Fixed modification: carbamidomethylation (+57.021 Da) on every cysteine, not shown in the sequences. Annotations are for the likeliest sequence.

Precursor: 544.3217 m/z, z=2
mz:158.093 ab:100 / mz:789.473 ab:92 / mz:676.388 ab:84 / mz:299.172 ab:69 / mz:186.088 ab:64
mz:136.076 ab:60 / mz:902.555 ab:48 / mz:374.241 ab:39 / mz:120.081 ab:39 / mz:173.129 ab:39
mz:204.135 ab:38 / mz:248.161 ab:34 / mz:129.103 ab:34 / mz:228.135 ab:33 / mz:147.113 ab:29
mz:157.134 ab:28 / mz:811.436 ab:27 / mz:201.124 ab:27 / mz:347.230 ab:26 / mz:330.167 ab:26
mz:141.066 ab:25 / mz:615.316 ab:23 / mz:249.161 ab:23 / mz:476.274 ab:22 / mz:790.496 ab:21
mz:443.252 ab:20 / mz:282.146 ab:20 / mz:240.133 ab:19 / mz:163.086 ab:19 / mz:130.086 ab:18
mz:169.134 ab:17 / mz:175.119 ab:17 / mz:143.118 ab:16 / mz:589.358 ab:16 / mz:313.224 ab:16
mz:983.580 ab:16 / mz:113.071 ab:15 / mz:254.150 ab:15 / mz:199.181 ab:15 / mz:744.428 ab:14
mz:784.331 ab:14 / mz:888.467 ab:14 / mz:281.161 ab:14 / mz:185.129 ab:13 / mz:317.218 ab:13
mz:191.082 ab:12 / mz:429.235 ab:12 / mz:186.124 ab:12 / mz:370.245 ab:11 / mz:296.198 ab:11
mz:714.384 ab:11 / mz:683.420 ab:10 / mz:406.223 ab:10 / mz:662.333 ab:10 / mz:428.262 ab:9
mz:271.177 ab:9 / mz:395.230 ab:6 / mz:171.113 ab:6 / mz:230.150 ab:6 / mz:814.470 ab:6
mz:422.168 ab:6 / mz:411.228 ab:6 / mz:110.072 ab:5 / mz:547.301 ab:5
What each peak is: y1 +K at 147.113 | y2 +T at 248.161 | y3 +V at 347.230 | y4 +E at 476.274 | y5 +I at 589.358 | y6 +S at 676.388 | y7 +L at 789.473 | y8 +L at 902.555 | b2 +NA at 186.088 | b3 +L at 299.172 | y1-H2O at 129.103 | y1-NH3 at 130.086 | y2-H2O at 230.150 | b3-H2O at 281.161 | b3-NH3 at 282.146 | b4-NH3 at 395.230 | a2 at 158.093 | a3 at 271.177 | internal AL-CO at 157.134 | internal LS-CO at 173.129 | internal AL at 185.129 | internal LS at 201.124 | internal SIE at 330.167 | internal SIEV at 429.235 | internal LSIE at 443.252
First choice: NALLSIEVTK (prob. 99%)
Formula: C48H86N12O16
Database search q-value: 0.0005
Observed mass: 1086.629 Da
Stretches of unproven order: N1-A2

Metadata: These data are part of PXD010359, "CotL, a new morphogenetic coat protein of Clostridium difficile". The sample comes from Clostridioides difficile 630. Peptides were generated by digestion with trypsin. Note that the data were acquired on Q Exactive HF with HCD fragmentation.